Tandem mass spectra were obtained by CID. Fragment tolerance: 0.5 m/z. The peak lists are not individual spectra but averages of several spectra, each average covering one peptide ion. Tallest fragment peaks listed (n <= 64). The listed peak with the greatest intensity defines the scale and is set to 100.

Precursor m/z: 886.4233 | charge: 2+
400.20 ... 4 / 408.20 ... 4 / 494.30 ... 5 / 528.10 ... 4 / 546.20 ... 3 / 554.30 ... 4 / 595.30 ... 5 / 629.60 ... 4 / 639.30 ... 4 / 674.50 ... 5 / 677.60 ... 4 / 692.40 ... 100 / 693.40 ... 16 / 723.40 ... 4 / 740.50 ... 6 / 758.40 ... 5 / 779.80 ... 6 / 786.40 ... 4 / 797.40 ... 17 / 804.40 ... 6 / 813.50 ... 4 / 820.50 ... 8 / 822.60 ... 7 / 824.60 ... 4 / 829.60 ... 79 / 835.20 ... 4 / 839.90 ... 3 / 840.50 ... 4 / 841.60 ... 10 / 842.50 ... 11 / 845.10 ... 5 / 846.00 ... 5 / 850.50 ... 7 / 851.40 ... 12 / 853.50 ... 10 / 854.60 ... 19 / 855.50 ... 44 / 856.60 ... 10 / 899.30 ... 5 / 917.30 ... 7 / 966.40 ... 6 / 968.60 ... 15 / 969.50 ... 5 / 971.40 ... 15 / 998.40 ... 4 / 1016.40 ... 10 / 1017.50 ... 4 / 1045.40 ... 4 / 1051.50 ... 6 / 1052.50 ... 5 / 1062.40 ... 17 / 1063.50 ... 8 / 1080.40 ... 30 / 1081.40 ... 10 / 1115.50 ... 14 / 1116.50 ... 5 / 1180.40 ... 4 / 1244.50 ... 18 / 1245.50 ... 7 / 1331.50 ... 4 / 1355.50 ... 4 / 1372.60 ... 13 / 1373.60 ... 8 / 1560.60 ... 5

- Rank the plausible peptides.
  GGPGMQEM[Oxidation]LYPTSFLK
Confidence: very high

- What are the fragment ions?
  {"b5": 400.20, "y4": 494.30, "b6": 528.10, "y5": 595.30, "b7-H2O": 639.30, "y6": 692.40, "y6 isotope": 693.40, "b8": 804.40, "y14-H2O 2+": 820.50, "y14 2+": 829.60, "y7": 855.50, "y7 isotope": 856.60, "b9-H2O": 899.30, "b9": 917.30, "y8": 968.60, "y8 isotope": 969.50, "b10-H2O": 1062.40, "b10-H2O isotope": 1063.50, "b10": 1080.40, "b10 isotope": 1081.40, "y9": 1115.50, "y9 isotope": 1116.50, "y10": 1244.50, "y10 isotope": 1245.50, "y11": 1372.60, "y11 isotope": 1373.60}

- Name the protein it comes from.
  Dihydroxy-acid dehydratase (ilvD, P05791), residues 485 to 500.

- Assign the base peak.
  The ion observed at m/z 692.40 is y6. It represents the last 6 residues (PTSFLK), charge 1+.